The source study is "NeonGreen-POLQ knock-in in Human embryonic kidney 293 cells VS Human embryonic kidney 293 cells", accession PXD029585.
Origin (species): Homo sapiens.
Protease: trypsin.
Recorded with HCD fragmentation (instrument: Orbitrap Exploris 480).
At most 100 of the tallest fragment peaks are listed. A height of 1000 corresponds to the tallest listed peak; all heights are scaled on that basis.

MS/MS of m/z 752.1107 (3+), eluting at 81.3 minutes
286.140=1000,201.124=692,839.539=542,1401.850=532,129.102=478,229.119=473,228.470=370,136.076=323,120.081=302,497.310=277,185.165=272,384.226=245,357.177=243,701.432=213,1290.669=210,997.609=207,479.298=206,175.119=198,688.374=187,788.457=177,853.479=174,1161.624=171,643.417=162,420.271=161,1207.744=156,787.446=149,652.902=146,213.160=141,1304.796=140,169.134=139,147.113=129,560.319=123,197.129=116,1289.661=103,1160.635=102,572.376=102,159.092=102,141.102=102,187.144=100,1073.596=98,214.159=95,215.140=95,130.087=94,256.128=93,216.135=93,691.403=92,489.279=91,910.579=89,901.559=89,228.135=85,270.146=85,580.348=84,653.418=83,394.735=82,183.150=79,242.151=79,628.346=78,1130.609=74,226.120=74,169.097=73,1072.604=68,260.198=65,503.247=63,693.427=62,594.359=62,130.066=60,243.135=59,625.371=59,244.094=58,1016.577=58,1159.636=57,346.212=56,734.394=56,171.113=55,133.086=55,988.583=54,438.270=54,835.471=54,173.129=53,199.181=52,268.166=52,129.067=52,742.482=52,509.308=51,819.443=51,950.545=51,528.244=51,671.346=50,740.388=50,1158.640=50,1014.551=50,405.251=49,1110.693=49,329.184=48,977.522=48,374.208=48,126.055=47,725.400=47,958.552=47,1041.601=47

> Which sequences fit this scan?
DLGAPASKLPPPLSAPVAGLAALK (near certain)

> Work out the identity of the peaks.
* 147.113 = y1
* 260.198 = y2
* 572.376 = y6
* 643.417 = y7
* 742.482 = y8
* 839.539 = y9
* 420.271 = y9²⁺
* 910.579 = y10
* 997.609 = y11
* 1110.693 = y12
* 1207.744 = y13
* 1304.796 = y14
* 652.902 = y14²⁺
* 1401.850 = y15
* 701.432 = y15²⁺
* 229.119 = b2
* 286.140 = b3
* 357.177 = b4
* 740.388 = b8
* 853.479 = b9
* 129.102 = y1-H2O
* 130.087 = y1-NH3
* 835.471 = b9-H2O
* 201.124 = a2
* 329.184 = a4
* 129.067 = internal GA
* 141.102 = internal AP-CO
* 169.097 = internal AP
* 169.134 = internal PV-CO
* 171.113 = internal LG
* 197.129 = internal PV
* 216.135 = internal SK
* 226.120 = internal GAP
* 228.135 = internal VAG
* 242.151 = internal LGA
* 256.128 = internal PAS
* 268.166 = internal APV
* 384.226 = internal PASK
* 405.251 = internal LPPP
* 438.270 = internal PVAGL
* 497.310 = internal PASKL
* 509.308 = internal PVAGLA
* 594.359 = internal PASKLP

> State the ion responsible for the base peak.
m/z 286.140 is labelled b3, which refers to the first 3 residues (DLG), charge 1+.

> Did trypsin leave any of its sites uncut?
Cleavage did not occur after K8; the total is 1.

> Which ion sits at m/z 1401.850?
m/z 1401.850 is y15: the last 15 residues (PPPLSAPVAGLAALK), charge 1+.